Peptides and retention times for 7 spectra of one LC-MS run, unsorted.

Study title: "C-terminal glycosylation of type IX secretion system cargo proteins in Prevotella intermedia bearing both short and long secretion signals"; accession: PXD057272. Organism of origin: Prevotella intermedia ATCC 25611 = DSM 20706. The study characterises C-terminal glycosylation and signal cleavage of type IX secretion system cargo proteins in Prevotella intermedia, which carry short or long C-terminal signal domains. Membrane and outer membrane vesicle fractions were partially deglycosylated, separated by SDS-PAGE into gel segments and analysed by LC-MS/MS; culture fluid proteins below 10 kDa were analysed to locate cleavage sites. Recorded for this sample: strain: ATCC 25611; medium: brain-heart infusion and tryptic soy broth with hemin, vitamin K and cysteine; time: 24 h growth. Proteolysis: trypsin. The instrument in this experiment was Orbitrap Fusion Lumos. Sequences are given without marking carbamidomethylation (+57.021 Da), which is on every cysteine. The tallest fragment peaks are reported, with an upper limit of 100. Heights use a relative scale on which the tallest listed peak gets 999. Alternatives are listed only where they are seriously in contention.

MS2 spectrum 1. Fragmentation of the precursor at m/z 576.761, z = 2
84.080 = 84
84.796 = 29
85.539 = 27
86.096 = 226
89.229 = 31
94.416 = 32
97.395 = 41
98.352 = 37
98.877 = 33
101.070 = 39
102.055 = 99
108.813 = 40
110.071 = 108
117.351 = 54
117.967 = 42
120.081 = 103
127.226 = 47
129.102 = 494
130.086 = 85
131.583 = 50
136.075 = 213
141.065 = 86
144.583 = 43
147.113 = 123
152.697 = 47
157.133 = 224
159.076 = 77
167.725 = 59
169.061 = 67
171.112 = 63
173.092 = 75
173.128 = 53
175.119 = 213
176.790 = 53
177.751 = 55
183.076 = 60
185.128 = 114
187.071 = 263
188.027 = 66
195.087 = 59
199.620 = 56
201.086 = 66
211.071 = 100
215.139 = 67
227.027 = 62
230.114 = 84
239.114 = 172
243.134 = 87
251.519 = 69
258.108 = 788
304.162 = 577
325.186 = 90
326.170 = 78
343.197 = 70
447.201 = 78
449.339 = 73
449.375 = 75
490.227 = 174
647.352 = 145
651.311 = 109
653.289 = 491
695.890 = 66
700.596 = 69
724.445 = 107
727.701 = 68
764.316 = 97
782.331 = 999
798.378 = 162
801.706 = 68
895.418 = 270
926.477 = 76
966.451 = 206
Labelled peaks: 86.096 is immonium L/I, 102.055 is immonium E, 136.075 is immonium Y, 157.133 is AI-CO internal, 159.076 is a2, 169.061 is b2-H2O, 175.119 is y1, 185.128 is AI internal, 187.071 is b2, 215.139 is IE-CO internal, 230.114 is a3, 243.134 is IE internal, 258.108 is b3, 304.162 is y2, 490.227 is y4, 653.289 is y5, 764.316 is y6-H2O, 782.331 is y6, 895.418 is y7, 966.451 is y8
Peptide call: ADAIEYADER, almost certain
RT (min): 27.1

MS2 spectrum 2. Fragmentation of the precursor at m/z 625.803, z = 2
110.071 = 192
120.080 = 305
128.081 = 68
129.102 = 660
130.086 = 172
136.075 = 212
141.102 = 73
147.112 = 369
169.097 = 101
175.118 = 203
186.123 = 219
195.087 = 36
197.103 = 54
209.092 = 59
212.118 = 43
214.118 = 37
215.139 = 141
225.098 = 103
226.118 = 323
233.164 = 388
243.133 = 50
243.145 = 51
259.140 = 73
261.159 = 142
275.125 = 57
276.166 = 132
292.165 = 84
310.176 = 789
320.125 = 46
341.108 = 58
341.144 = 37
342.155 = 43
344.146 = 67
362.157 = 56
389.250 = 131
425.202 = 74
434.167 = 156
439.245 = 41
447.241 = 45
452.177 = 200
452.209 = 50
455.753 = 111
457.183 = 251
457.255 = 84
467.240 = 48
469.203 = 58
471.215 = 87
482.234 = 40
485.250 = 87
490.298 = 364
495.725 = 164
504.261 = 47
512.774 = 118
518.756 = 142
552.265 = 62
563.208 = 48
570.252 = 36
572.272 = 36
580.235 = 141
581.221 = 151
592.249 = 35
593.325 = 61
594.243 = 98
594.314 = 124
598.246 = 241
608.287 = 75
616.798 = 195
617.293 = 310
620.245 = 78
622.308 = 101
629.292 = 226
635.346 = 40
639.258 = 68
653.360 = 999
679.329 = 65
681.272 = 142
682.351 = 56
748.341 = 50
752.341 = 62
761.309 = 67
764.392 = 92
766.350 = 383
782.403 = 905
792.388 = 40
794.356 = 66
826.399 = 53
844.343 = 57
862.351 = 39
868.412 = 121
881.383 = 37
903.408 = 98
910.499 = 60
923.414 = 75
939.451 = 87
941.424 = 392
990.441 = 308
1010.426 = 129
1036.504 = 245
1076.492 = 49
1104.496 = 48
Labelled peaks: 110.071 is immonium H, 120.080 is immonium F, 129.102 is y1-H2O, 130.086 is y1-NH3, 136.075 is immonium Y, 147.112 is y1, 233.164 is a2, 261.159 is b2, 292.165 is y2-H2O, 310.176 is y2, 320.125 is GFD internal, 342.155 is HGF internal, 344.146 is SHH-H2O internal, 362.157 is SHH internal, 425.202 is y3, 452.209 is y7++, 457.183 is HGFD internal, 457.255 is a4, 467.240 is b4-H2O, 471.215 is b8++, 485.250 is b4, 495.725 is y8++, 552.265 is y9++, 572.272 is y4, 594.314 is a5, 616.798 is parent-H2O++, 617.293 is parent-NH3++, 622.308 is b5, 629.292 is y5, 679.329 is b6, 748.341 is y6-H2O, 766.350 is y6, 826.399 is b7, 903.408 is y7, 923.414 is b8-H2O, 941.424 is b8, 990.441 is y8, 1076.492 is a9, 1104.496 is b9
Peptide call: FLSHHGFDYK, almost certain
Likely also present: NVPAGETVGYSR, 2+, precursor 625.31. Ions: 175.118 is y1, 214.118 is b2, 482.234 is y4, 682.351 is y6, 868.412 is y8, 939.451 is y9, 1036.504 is y10
RT (min): 25.6

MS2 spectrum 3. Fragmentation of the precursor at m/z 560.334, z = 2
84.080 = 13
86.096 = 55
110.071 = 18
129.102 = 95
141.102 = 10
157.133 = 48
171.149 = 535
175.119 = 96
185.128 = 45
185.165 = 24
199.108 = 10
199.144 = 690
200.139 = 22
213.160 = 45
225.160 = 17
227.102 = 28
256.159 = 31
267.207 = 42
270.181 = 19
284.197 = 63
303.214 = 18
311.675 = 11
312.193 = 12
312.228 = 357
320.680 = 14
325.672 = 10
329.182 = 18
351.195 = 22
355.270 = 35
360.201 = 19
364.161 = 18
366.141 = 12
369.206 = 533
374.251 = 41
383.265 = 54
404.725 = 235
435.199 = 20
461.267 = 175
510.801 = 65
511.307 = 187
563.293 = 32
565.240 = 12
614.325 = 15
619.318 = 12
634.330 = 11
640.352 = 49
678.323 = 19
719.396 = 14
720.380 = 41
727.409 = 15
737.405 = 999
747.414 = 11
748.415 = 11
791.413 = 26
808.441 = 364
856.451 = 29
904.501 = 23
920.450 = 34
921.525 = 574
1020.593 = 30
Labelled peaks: 84.080 is immonium K-NH3, 86.096 is immonium L/I, 110.071 is immonium H, 157.133 is LA-CO internal, 171.149 is a2, 175.119 is y1, 185.128 is LA internal, 185.165 is VL-CO internal, 199.108 is PE-CO internal, 199.144 is b2, 213.160 is VL internal, 227.102 is PE internal, 284.197 is VLA internal, 303.214 is y2, 311.675 is y5-H2O++, 312.228 is b3, 320.680 is y5++, 355.270 is a4, 360.201 is y6-H2O++, 364.161 is PEH internal, 369.206 is y6++, 374.251 is y3, 383.265 is b4, 404.725 is y7++, 435.199 is APEH internal, 461.267 is y8++, 510.801 is y9++, 511.307 is y4, 563.293 is PEHAK internal, 640.352 is y5, 719.396 is y6-H2O, 720.380 is y6-NH3, 737.405 is y6, 791.413 is y7-NH3, 808.441 is y7, 904.501 is y8-NH3, 921.525 is y8, 1020.593 is y9
Peptide call: VVLAPEHAKR, almost certain
Likely also present: AKEIIEM[Oxidation]NR, 2+, precursor 560.29. Ions: 200.139 is b2, 329.182 is b3, 565.240 is y4, 678.323 is y5, 920.450 is y7
RT (min): 20.2

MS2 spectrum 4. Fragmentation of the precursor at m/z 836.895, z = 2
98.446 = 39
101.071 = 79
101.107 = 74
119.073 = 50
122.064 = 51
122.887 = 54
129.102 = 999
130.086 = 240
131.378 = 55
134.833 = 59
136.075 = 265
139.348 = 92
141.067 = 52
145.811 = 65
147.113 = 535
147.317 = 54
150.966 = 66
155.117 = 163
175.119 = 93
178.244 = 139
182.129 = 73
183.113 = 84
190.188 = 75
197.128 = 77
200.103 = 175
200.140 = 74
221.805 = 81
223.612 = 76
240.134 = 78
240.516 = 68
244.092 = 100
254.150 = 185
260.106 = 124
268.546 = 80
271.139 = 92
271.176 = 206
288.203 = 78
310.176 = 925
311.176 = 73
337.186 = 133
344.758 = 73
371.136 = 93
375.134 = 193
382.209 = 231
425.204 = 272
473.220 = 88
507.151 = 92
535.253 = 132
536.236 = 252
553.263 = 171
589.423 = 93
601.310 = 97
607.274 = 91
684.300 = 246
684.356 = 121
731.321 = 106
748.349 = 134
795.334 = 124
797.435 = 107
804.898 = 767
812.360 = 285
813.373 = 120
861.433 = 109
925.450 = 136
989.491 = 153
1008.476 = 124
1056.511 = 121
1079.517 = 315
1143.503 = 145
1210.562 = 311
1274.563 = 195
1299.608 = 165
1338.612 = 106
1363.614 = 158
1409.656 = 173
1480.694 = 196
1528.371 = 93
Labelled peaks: 101.071 is immonium Q, 101.107 is a1, 129.102 is y1-H2O, 130.086 is y1-NH3, 136.075 is immonium Y, 147.113 is y1, 182.129 is b2-H2O, 183.113 is b2-NH3, 200.103 is AQ internal, 200.140 is b2, 244.092 is QD internal, 254.150 is b3-NH3, 260.106 is QM internal, 271.139 is AAQ internal, 271.176 is b3, 310.176 is y2, 375.134 is MQD internal, 382.209 is b4-NH3, 425.204 is y3, 535.253 is y4-H2O, 536.236 is y4-NH3, 553.263 is y4, 601.310 is b6, 684.300 is y5, 731.321 is b7-NH3, 748.349 is b7, 795.334 is y6-NH3, 797.435 is b8-CH4SO, 804.898 is parent-CH4SO++, 812.360 is y6, 861.433 is b8, 925.450 is y7, 989.491 is b9, 1008.476 is y8-CH4SO, 1079.517 is y9-CH4SO, 1143.503 is y9, 1210.562 is y10-CH4SO, 1274.563 is y10, 1338.612 is y11-CH4SO, 1363.614 is b12, 1409.656 is y12-CH4SO, 1480.694 is y13-CH4SO
Peptide call: KAAQMAM[Oxidation]IQMQDYK, almost certain
RT (min): 27.7

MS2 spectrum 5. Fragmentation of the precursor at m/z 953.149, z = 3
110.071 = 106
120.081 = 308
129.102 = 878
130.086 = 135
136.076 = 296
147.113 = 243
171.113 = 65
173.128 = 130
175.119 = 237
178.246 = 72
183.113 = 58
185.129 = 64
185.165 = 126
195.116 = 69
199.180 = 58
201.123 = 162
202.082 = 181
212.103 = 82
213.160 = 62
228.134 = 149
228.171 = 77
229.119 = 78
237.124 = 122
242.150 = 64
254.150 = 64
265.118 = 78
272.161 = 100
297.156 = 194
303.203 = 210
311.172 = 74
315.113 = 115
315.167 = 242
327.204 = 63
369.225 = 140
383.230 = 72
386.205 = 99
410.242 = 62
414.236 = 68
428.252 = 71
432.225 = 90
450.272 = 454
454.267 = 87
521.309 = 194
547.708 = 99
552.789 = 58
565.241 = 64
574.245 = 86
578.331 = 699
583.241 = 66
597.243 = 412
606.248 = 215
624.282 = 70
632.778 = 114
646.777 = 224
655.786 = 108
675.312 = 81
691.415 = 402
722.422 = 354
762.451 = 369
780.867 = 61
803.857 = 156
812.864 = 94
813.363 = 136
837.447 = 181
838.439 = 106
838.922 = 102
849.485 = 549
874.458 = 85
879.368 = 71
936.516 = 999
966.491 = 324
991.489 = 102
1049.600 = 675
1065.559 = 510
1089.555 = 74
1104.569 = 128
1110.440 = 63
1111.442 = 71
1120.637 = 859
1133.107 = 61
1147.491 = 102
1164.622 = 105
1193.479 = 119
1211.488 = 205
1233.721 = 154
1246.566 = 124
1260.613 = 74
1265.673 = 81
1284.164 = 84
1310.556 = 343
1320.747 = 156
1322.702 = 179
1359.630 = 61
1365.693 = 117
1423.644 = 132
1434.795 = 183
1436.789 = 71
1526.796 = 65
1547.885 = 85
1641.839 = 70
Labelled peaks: 120.081 is immonium F, 129.102 is y1-H2O, 130.086 is y1-NH3, 147.113 is y1, 171.113 is LG internal, 173.128 is TV-CO internal, 183.113 is TV-H2O internal, 185.129 is LA internal, 185.165 is VI-CO internal, 201.123 is TV internal, 202.082 is NS internal, 213.160 is VI internal, 228.134 is IN internal, 228.171 is b2, 242.150 is ALG internal, 254.150 is ATV-H2O internal, 272.161 is ATV internal, 297.156 is INS-H2O internal, 303.203 is y3, 315.167 is INS internal, 327.204 is VIN internal, 386.205 is NSLA internal, 414.236 is VINS internal, 428.252 is TVIN internal, 450.272 is y4, 521.309 is y5, 578.331 is y6, 597.243 is b11-H2O++, 606.248 is b11++, 646.777 is b12-H2O++, 655.786 is b12++, 675.312 is b6, 691.415 is y7, 762.451 is y8, 803.857 is b15-H2O++, 812.864 is b15++, 813.363 is b15++ iso1, 849.485 is y9, 879.368 is b8, 936.516 is y10, 1049.600 is y11, 1110.440 is b10, 1111.442 is b10 iso1, 1120.637 is y12, 1147.491 is b11-CH4SO, 1193.479 is b11-H2O, 1211.488 is b11, 1233.721 is y13, 1310.556 is b12, 1320.747 is y14, 1423.644 is b13, 1434.795 is y15, 1547.885 is y16
Peptide call: VKGDQM[Oxidation]GM[Oxidation]CATVINSLALSSALGAFGVK, almost certain
RT (min): 51.3

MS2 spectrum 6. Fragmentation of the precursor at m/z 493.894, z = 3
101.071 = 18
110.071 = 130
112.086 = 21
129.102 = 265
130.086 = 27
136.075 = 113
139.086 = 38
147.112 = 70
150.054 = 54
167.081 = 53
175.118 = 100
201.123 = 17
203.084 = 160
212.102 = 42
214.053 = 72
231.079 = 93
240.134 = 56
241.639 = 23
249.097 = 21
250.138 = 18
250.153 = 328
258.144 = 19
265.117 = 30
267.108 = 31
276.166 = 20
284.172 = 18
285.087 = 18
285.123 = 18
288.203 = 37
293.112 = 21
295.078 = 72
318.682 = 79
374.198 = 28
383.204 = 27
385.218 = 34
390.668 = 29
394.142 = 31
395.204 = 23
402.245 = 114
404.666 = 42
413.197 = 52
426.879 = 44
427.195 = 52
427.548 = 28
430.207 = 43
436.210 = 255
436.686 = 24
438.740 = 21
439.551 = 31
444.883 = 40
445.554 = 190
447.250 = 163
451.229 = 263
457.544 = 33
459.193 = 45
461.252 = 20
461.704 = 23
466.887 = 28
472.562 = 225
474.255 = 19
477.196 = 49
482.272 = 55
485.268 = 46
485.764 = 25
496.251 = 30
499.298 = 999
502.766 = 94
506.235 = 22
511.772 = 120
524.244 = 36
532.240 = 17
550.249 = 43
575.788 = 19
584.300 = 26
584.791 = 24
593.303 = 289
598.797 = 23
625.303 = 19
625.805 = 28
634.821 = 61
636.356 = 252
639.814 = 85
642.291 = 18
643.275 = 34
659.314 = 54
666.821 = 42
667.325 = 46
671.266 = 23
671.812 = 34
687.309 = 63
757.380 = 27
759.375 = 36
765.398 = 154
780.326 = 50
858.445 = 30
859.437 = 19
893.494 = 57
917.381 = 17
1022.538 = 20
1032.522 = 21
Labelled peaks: 110.071 is immonium H, 112.086 is immonium R-NH3, 136.075 is immonium Y, 175.118 is y1, 212.102 is PN internal, 231.079 is b2-CH4SO, 240.134 is EK-H2O internal, 241.639 is y4-NH3++, 249.097 is EH-H2O internal, 250.153 is y4++, 258.144 is EK internal, 265.117 is YE-CO internal, 267.108 is EH internal, 288.203 is y2, 293.112 is YE internal, 295.078 is b2, 318.682 is y5++, 374.198 is y6-H2O++, 383.204 is y6++, 385.218 is y3-NH3, 394.142 is b3-CH4SO, 395.204 is KEH internal, 402.245 is y3, 438.740 is y7-NH3++, 444.883 is y10+++, 447.250 is y7++, 472.562 is parent-CH4SO+++, 482.272 is y4-NH3, 499.298 is y4, 502.766 is y8-H2O++, 511.772 is y8++, 524.244 is EKEH internal, 550.249 is YEKE internal, 584.300 is y9-H2O++, 584.791 is y9-NH3++, 593.303 is y9++, 634.821 is y10-CH4SO++, 636.356 is y5, 666.821 is y10++, 667.325 is y10++ iso1, 765.398 is y6, 780.326 is b6-CH4SO, 893.494 is y7, 917.381 is b7-CH4SO, 1022.538 is y8
Peptide call: M[Oxidation]M[Oxidation]YEKEHPNIR, almost certain
RT (min): 19.8

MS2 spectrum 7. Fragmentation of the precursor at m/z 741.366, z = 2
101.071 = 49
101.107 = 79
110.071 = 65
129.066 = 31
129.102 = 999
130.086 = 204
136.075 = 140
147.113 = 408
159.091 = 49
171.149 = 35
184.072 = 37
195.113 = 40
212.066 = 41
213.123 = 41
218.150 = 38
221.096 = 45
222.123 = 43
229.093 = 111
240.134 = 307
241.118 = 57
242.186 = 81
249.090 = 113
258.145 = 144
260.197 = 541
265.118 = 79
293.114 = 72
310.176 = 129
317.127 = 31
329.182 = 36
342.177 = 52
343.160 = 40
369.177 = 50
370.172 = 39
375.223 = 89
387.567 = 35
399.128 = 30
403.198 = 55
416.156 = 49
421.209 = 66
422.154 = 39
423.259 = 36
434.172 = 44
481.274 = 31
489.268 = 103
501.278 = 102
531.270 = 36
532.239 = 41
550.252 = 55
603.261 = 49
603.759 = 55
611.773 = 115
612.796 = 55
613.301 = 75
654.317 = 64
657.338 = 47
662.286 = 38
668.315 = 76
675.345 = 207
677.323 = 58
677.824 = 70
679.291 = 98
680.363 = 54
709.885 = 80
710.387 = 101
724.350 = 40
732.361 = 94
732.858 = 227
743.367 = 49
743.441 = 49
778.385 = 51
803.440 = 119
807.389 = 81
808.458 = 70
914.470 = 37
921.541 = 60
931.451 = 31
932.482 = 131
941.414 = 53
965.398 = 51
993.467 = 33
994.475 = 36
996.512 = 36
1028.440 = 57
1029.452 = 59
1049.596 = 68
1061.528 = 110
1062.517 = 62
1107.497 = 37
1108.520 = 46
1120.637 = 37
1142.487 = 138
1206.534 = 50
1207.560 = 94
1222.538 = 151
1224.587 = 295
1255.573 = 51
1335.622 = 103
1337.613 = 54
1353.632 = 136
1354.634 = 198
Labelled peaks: 101.107 is a1, 129.102 is y1-H2O, 130.086 is y1-NH3, 136.075 is immonium Y, 147.113 is y1, 159.091 is immonium W, 240.134 is b2-H2O, 241.118 is b2-NH3, 242.186 is y2-H2O, 258.145 is b2, 260.197 is y2, 265.118 is EY-CO internal, 293.114 is EY internal, 343.160 is NDL internal, 375.223 is y3, 403.198 is b3-H2O, 416.156 is WND internal, 421.209 is b3, 422.154 is EYE internal, 489.268 is y4, 531.270 is y8++, 532.239 is b4-H2O, 550.252 is b4, 603.261 is b9-NH3++, 603.759 is b9-NH3++ iso1, 611.773 is b9++, 612.796 is y9++, 613.301 is y9++ iso1, 657.338 is y5-H2O, 668.315 is b10++, 675.345 is y5, 677.323 is y10++, 677.824 is y10++ iso1, 679.291 is b5, 732.361 is parent-H2O++, 732.858 is parent-NH3++, 803.440 is y6, 807.389 is b6, 914.470 is y7-H2O, 932.482 is y7, 993.467 is b7, 994.475 is b7 iso1, 1061.528 is y8, 1207.560 is y9-NH3, 1222.538 is b9, 1224.587 is y9, 1335.622 is b10, 1353.632 is y10, 1354.634 is y10 iso1
Peptide call: KEYEEKWNDLK, almost certain
Likely also present: M[Oxidation]TNAQIKQELYK, 2+, precursor 741.88. Ions: 249.090 is b2, 310.176 is y2, 423.259 is y3, 434.172 is b4, 680.363 is y5, 808.458 is y6, 921.541 is y7, 1049.596 is y8, 1120.637 is y9
RT (min): 24.2